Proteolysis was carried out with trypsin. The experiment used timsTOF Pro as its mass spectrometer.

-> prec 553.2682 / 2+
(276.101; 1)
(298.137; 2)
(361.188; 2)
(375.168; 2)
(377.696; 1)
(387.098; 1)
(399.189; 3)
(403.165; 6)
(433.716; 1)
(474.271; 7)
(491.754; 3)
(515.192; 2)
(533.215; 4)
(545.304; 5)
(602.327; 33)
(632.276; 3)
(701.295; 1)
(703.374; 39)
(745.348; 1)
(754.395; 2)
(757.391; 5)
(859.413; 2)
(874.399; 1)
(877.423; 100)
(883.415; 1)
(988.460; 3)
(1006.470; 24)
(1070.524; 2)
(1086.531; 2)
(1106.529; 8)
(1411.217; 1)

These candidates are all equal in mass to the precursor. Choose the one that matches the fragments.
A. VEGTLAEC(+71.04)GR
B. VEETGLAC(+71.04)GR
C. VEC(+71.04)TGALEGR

VEC(+71.04)TGALEGR, labeled C.

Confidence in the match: high
Explained peaks:
276.10 internal C(+71.04)T
361.19 y3
375.17 a3
403.17 b3
474.27 y4
545.30 y5
602.33 y6
632.28 b6
703.37 y7
745.35 b7
859.41 y8-H2O
874.40 b8
877.42 y8
988.46 y9-H2O
1006.47 y9